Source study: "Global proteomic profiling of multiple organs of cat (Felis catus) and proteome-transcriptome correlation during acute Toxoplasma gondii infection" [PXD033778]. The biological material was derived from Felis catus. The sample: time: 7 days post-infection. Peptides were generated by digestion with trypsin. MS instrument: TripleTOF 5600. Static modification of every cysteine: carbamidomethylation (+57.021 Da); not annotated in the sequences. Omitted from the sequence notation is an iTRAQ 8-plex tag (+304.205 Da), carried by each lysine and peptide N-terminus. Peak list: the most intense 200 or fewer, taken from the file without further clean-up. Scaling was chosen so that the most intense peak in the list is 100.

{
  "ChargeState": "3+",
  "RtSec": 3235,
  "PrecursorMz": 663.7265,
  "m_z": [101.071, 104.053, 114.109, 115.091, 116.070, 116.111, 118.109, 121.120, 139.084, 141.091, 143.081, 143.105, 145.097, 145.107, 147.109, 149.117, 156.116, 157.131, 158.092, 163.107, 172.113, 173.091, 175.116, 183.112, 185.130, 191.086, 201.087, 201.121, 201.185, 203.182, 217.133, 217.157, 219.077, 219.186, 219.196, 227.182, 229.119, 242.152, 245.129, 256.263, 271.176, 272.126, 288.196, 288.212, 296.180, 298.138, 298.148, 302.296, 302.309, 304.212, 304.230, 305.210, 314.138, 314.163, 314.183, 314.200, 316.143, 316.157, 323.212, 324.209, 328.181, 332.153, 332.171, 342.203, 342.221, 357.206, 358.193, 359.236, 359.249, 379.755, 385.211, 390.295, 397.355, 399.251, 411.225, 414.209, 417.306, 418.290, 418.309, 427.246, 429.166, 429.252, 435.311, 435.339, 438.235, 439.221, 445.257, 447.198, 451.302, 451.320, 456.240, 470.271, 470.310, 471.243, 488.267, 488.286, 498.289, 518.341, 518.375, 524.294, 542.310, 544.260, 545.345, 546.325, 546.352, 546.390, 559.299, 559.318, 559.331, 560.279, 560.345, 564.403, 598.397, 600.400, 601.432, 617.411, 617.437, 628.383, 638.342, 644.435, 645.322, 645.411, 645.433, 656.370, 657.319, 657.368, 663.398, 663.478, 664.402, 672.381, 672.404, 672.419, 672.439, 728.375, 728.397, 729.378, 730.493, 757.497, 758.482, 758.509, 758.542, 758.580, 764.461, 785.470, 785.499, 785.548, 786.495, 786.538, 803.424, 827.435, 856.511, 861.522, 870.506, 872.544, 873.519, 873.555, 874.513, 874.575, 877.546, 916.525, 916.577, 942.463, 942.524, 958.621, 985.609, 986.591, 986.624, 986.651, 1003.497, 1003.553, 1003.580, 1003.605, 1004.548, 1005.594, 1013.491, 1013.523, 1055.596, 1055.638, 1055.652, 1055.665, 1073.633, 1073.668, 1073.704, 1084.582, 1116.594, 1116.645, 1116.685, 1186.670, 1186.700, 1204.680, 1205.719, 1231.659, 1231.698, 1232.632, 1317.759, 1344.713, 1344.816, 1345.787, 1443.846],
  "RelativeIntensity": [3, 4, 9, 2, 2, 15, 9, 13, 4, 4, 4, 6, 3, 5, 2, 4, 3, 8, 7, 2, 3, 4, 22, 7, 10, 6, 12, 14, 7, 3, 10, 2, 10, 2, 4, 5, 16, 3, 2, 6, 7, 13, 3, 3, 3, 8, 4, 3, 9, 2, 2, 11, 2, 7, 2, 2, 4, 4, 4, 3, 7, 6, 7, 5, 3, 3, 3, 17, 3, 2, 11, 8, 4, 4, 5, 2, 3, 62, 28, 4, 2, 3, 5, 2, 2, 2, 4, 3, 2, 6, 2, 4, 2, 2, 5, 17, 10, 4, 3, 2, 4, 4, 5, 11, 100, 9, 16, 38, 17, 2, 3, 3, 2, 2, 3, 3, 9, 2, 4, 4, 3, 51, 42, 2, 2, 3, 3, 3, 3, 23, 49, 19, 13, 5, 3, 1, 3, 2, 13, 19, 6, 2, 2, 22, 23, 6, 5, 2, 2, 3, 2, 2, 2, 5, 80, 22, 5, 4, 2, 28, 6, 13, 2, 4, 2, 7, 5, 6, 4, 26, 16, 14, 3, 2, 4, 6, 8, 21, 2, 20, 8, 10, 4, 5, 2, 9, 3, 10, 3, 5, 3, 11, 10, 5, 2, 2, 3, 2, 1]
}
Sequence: IQVIDISMILAEAIR (prob. 99%)
Precursor error: -3.5 ppm; Cleavages seen: 13 of 14; Measured neutral mass: 1988.158 Da
Ion assignments:
  101.071 immonium Q
  104.053 immonium M
  114.109 reporter
  116.111 reporter
  118.109 reporter
  121.120 reporter
  158.092 y1-NH3
  173.091 internal-AE-CO
  175.116 y1
  183.112 internal-IS-H2O
  201.087 internal-AE
  201.121 internal-IS
  219.077 internal-SM
  229.119 internal-ID
  245.129 internal-MI
  271.176 y2-NH3
  305.210 whole tag
  342.203 internal-IDI
  359.236 y3
  390.295 a1
  418.290 b1
  429.252 internal-MILA
  456.240 internal-QVID
  470.271 y4-H2O
  488.286 y4
  546.352 b2
  559.318 y5
  617.437 a3
  628.383 b3-NH3
  645.433 b3
  672.404 y6
  758.509 b4
  785.499 y7
  786.495 y7 iso1
  856.511 b5-NH3
  873.519 b5
  916.525 y8
  958.621 a6
  986.624 b6
  1003.553 y9
  1004.548 y9 iso1
  1055.638 b7-H2O
  1073.668 b7
  1116.645 y10
  1186.670 b8-H2O
  1204.680 b8
  1231.659 y11
  1317.759 b9
  1443.846 y13